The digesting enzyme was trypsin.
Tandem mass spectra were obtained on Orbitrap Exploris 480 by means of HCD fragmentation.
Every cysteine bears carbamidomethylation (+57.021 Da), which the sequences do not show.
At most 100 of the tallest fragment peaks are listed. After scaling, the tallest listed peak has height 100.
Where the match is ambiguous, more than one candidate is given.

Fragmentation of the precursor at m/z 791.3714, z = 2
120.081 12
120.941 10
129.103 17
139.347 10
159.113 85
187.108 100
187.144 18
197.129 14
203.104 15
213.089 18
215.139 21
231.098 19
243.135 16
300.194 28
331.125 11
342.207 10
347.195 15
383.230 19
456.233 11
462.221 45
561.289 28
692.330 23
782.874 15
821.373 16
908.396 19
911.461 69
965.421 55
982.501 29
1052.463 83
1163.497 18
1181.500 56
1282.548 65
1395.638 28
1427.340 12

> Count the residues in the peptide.
15 amino acid residues.

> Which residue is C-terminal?
Residue: lysine (K).

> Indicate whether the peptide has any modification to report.
Modifications to report: none.

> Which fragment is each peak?
347.195 [y3], 462.221 [y4], 561.289 [y5], 692.330 [y6], 821.373 [y7], 908.396 [y8], 965.421 [y9], 1052.463 [y10], 1181.500 [y11], 1282.548 [y12], 1395.638 [y13], 187.108 [b2], 300.194 [b3], 129.103 [y1-H2O], 1163.497 [y11-H2O], 383.230 [b4-H2O], 159.113 [a2], 187.144 [internal LT-CO], 197.129 [internal LT-H2O], 203.104 [internal TE-CO], 213.089 [internal TE-H2O], 215.139 [internal LT], 231.098 [internal TE]

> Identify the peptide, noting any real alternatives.
SVLTESGSEMVDAEK, probability 99%

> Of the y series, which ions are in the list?
y3, y4, y5, y6, y7, y8, y9, y10, y11, y12 and y13.

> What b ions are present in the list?
b2 and b3.

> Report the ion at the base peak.
For m/z 187.108, the assignment is b2: the first 2 residues (SV), charge 1+.